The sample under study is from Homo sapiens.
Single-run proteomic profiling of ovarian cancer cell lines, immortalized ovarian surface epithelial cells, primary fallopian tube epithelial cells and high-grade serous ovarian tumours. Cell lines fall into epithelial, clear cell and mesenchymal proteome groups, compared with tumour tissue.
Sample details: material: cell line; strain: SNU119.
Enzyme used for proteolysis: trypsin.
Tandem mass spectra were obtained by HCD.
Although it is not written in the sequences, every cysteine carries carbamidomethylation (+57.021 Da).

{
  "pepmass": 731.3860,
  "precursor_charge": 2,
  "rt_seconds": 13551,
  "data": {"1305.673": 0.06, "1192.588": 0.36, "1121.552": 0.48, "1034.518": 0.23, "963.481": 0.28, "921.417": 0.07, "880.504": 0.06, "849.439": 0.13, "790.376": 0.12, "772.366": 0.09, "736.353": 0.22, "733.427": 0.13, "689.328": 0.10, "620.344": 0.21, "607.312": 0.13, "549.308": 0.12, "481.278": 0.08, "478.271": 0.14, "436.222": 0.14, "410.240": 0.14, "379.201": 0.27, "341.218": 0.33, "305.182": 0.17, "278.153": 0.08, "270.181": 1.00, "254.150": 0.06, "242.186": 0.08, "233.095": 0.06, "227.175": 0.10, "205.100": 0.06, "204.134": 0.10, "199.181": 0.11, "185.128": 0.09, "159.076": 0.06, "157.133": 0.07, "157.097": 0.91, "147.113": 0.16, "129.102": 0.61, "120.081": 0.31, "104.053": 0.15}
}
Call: (carb)-LLASANLEEVTMK
Match confidence: 99%
Modified residues: carbamylation on the N-terminus; Chemical formula: C62H108N16O22S; Precursor error: +2.0 ppm; Backbone bonds with an ion: 12 of 12; Protein match: Protein DEK (DEK, P35659); Taxon: Homo sapiens
Annotated peaks: 104.053 -> imm M | 129.102 -> a1 | 147.113 -> y1 | 157.097 -> b1 | 157.133 -> int. LA-CO | 159.076 -> int. AS | 185.128 -> int. LA | 205.100 -> int. TM-CO | 233.095 -> int. TM | 242.186 -> a2 | 270.181 -> b2 | 278.153 -> y2 | 341.218 -> b3 | 379.201 -> y3 | 410.240 -> b4-H2O | 478.271 -> y4 | 481.278 -> b5-H2O | 607.312 -> y5 | 736.353 -> y6 | 849.439 -> y7 | 963.481 -> y8 | 1034.518 -> y9 | 1121.552 -> y10 | 1192.588 -> y11 | 1305.673 -> y12
Looks chimeric with: KADCTITMADSDFLALMTGK, charge 3, m/z 730.35; its peaks: 204.134 -> y2 | 305.182 -> y3 | 436.222 -> y4 | 549.308 -> y5 | 620.344 -> y6 | 689.328 -> b6 | 733.427 -> y7 | 790.376 -> b7 | 921.417 -> b8